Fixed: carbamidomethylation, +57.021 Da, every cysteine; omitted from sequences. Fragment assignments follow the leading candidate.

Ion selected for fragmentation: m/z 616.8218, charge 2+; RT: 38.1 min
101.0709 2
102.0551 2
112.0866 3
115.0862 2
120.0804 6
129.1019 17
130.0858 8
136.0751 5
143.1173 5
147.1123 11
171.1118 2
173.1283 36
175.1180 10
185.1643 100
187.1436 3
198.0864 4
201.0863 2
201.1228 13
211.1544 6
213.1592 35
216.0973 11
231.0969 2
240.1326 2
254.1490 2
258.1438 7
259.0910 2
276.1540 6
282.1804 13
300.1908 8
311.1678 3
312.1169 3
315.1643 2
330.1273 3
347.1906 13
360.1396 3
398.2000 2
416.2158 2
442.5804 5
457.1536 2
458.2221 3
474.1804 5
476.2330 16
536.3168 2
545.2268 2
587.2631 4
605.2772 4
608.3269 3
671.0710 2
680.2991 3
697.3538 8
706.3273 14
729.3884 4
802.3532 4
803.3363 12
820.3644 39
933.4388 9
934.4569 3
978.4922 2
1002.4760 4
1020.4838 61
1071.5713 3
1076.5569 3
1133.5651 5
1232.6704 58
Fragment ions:
Imm-E	102.0551
y1-H2O	129.1019
y1-NH3	130.0858
y1	147.1123
LS-CO internal	173.1283
a2	185.1643
NT-H2O internal	198.0864
EA internal	201.0863
LS internal	201.1228
b2	213.1592
NT internal	216.0973
TE internal	231.0969
y2-H2O	258.1438
EE internal	259.0910
y2	276.1540
b3-H2O	282.1804
b3	300.1908
EEA-H2O internal	312.1169
SIN internal	315.1643
EEA internal	330.1273
y3	347.1906
TEE internal	360.1396
SINT internal	416.2158
y4-H2O	458.2221
NTEE internal	474.1804
y4	476.2330
y5-H2O	587.2631
y5	605.2772
y6	706.3273
y7-H2O	802.3532
y7-NH3	803.3363
y7	820.3644
y8	933.4388
y9-H2O	1002.4760
y9	1020.4838
y10	1133.5651
Peptide: VLSINTEEAEK (0.99)
Modified residues: none | Monoisotopic mass: 1231.6296 Da | Share of listed intensity explained: 76% | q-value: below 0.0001

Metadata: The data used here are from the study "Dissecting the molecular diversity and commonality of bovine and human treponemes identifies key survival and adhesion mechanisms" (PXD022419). Conditions of this sample: material: cell pellet. Cleavage enzyme: trypsin. These spectra were measured on Q Exactive.